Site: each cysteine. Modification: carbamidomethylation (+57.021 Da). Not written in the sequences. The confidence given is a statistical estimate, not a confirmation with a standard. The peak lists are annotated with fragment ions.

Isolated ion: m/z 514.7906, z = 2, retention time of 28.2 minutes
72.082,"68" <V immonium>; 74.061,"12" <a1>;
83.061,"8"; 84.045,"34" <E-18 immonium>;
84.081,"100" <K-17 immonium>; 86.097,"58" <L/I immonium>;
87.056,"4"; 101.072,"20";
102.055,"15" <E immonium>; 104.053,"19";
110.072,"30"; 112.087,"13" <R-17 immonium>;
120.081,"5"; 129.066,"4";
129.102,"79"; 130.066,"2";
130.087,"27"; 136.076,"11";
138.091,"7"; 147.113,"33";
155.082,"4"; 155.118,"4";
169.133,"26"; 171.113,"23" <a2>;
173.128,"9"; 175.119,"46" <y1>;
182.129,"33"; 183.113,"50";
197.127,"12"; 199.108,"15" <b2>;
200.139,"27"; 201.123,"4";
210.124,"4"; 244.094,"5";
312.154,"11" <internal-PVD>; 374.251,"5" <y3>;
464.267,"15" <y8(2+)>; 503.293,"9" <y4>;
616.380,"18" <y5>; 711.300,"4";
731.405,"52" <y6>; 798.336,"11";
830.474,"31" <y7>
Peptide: TPVDIEAKR [99%]
Matched intensity: 54%
Bond coverage: 7 of 8
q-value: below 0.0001
Order taken from the database: A7-K8

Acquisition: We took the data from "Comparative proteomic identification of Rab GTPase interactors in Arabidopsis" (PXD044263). The material is from Arabidopsis thaliana. Sample conditions: strain: Col-0; material: roots; treatment: naphthyl acetic acid; dose: 5 µM; time: 3 days after treatment (17 days growth); medium: 0.3x Murashige and Skoog, 1% sucrose, liquid; extract: anti-GFP co-immunoprecipitation of crosslinked microsomes. Digested with trypsin. Acquisition was done on Q Exactive.